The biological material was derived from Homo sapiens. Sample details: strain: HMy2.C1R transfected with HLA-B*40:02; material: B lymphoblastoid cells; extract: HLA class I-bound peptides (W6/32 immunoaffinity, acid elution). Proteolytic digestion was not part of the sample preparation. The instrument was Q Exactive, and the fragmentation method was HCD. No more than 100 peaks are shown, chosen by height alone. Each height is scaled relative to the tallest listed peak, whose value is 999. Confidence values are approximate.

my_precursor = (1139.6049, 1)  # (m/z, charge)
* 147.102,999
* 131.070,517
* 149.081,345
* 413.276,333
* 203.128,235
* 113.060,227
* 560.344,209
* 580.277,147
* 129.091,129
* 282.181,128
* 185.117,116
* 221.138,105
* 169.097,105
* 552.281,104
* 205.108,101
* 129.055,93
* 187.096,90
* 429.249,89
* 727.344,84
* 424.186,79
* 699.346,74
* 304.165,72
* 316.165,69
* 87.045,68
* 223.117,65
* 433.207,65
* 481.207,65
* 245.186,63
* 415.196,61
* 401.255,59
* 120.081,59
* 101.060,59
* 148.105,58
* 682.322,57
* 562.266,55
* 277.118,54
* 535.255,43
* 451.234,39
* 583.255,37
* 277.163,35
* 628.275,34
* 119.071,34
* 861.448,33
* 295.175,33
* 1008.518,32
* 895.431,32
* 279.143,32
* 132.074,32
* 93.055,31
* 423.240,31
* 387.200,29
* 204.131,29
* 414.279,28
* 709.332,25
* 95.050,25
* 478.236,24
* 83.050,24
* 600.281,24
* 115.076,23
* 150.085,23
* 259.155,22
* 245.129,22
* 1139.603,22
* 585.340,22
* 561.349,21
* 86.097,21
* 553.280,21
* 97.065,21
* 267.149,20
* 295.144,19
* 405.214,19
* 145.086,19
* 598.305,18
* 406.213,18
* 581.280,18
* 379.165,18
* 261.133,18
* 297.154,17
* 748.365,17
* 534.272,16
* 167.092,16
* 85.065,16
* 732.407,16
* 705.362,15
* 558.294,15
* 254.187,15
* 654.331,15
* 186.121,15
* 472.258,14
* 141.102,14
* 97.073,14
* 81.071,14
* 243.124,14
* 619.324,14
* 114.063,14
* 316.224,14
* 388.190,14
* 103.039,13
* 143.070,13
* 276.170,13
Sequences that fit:
1. FEFGVFPAIL (fairly high, 90%)
Modified residues: none | Elemental formula: C59H82N10O13 | Calculated mass: 1138.6063 Da | Matched intensity: 23% | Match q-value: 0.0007 | Source protein: Ubiquitin-conjugating enzyme E2 G2 (UBE2G2, P60604) | Position in protein: 49-58
Peak labels: 245.186 = y2, 316.224 = y3, 413.276 = y4, 560.344 = y5, 277.118 = b2, 424.186 = b3, 481.207 = b4, 580.277 = b5, 727.344 = b6, 895.431 = b8, 1008.518 = b9, 562.266 = b5-H2O, 709.332 = b6-H2O, 552.281 = a5, 699.346 = a6, 86.097 = L/I immonium, 120.081 = F immonium, 414.279 = y4 isotope, 553.280 = a5 isotope, 561.349 = y5 isotope, 581.280 = b5 isotope